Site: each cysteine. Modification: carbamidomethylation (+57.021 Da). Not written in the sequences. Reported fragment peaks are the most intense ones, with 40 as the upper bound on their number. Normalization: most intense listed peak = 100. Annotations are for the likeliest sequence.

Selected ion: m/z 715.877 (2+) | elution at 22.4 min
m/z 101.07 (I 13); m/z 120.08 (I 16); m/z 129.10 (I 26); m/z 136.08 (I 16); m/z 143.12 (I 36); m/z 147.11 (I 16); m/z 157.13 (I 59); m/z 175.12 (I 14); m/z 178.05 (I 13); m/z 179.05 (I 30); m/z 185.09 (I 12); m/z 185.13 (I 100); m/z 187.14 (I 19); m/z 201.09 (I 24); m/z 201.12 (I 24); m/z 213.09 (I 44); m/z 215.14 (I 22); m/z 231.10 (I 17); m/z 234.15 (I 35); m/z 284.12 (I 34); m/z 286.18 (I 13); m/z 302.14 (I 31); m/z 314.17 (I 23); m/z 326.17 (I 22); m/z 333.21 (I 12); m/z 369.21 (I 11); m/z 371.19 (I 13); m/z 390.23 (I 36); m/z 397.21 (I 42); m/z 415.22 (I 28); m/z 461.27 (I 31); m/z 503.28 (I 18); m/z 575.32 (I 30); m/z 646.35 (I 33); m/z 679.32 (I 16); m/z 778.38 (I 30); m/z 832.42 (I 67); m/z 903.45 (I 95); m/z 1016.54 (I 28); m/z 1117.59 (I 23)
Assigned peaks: 147.11 y1 +K, 234.15 y2 +S, 333.21 y3 +V, 390.23 y4 +G, 461.27 y5 +A, 575.32 y6 +N, 646.35 y7 +A, 832.42 y9 +DA, 903.45 y10 +A, 1016.54 y11 +L, 1117.59 y12 +T, 185.13 b2 +IA, 314.17 b3 +E, 415.22 b4 +T, 129.10 y1-H2O, 397.21 b4-H2O, 157.13 a2, 286.18 a3, 187.14 int TL-CO, 201.09 int AE, 213.09 int ET-H2O, 215.14 int TL, 231.10 int ET, 284.12 int AET-H2O, 302.14 int AET, 371.19 int LADA
Candidates, best first:
* IAETLADAANAGVSK (confident)
Modified residues: none | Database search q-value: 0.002 | Stretches of unproven order: I1-A2, D7-A8

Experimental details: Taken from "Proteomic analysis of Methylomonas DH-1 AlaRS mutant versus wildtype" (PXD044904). Biological source: Methylomonas sp. The study asks why a single-point mutation (L219M) in alanyl-tRNA synthetase raises lactate tolerance in the methanotroph Methylomonas sp. DH-1. Whole-cell proteomes of strains carrying wild-type AlaRS or AlaRS L219M were compared under normal growth and lactate stress. Digestion: trypsin. Spectra were acquired by HCD fragmentation; the instrument was Q Exactive Plus.